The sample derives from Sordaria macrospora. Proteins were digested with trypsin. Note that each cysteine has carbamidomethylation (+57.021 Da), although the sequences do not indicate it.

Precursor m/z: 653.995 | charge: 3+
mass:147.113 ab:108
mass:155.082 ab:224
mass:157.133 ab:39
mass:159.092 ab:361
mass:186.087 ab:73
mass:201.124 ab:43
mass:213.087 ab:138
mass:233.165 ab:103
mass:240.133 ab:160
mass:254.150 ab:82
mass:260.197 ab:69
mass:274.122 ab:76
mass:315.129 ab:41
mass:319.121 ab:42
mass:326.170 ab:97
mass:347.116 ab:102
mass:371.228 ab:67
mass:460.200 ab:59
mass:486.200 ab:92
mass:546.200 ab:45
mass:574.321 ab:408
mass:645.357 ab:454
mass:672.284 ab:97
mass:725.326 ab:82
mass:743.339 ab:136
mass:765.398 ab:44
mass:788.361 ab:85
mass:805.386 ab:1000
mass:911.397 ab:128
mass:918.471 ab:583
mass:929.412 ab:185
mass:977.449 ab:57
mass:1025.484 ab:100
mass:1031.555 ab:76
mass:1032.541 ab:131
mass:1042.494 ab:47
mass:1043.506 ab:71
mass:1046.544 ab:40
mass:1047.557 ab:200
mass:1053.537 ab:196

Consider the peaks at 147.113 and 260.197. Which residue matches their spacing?
The match is leucine or isoleucine (L/I): gap 113.084, residue mass 113.084.

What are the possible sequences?
EKPDICWLLCAGQELK 0.99

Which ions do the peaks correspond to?
y1 at 147.113, immonium W at 159.092, int GQ at 186.087, int PD at 213.087, b2-H2O at 240.133, y2 at 260.197, int IC at 274.122, int GQE at 315.129, int CW-CO at 319.121, int PDI at 326.170, int CW at 347.116, y3-H2O at 371.228, int ICW at 460.200, int PDIC at 486.200, y5 at 574.321, y6 at 645.357, int PDICW at 672.284, b6-H2O at 725.326, b6 at 743.339, y7-NH3 at 788.361, y7 at 805.386, y8 at 918.471, b7 at 929.412, b8-NH3 at 1025.484, y9 at 1031.555, b8 at 1042.494